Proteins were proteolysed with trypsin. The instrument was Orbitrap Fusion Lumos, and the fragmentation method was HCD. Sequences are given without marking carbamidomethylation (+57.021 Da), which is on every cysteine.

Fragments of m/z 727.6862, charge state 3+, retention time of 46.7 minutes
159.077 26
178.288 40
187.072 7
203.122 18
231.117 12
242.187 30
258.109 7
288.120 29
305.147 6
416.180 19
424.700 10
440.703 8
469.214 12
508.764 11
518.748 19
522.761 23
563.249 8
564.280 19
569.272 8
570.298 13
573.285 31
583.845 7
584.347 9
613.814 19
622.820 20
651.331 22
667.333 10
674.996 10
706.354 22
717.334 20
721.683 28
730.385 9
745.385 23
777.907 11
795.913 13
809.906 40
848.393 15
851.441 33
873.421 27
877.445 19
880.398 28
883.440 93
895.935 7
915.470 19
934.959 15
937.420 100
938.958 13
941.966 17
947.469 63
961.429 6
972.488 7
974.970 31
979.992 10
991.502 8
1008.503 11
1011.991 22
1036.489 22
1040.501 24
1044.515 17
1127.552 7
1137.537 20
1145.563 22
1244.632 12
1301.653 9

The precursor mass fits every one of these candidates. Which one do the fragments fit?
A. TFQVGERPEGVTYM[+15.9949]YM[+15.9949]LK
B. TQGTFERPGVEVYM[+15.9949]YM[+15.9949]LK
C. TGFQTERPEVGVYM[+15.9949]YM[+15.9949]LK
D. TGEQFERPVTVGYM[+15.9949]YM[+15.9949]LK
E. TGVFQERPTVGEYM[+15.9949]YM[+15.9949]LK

Final answer: D, TGEQFERPVTVGYM[+15.9949]YM[+15.9949]LK. b and y ions matched in the spectrum: 13 for A, 8 for B, 14 for C, 32 for D and 12 for E.

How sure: near certain
Fragment annotation: 159.08 [b2], 187.07 [int(GE)], 242.19 [y2-H2O], 258.11 [int(EQ)], 288.12 [b3], 416.18 [b4], 424.70 [b7 2+], 440.70 [y6 2+], 469.21 [y7 2+], 518.75 [y8 2+], 522.76 [b9 2+], 563.25 [b5], 564.28 [b10-H2O 2+], 569.27 [y9 2+], 570.30 [y4], 573.29 [b10 2+], 613.81 [b11-H2O 2+], 622.82 [b11 2+], 651.33 [b12 2+], 667.33 [y11 2+], 675.00 [y16 3+], 706.35 [precursor-CH4SO 3+], 717.33 [y5], 721.68 [precursor-H2O 3+], 745.39 [y12 2+], 777.91 [y13-CH4SO 2+], 809.91 [y13 2+], 848.39 [b7], 851.44 [y14-CH4SO 2+], 873.42 [y7-CH4SO], 880.40 [y6], 883.44 [y14 2+], 915.47 [y15-CH4SO 2+], 937.42 [y7], 938.96 [y15-NH3 2+], 947.47 [y15 2+], 961.43 [b16 2+], 972.49 [y8-CH4SO], 979.99 [y16-CH4SO 2+], 1008.50 [y17-CH4SO 2+], 1011.99 [y16 2+], 1036.49 [y8], 1040.50 [y17 2+], 1044.52 [b9], 1127.55 [b10-H2O], 1137.54 [y9], 1145.56 [b10], 1244.63 [b11], 1301.65 [b12]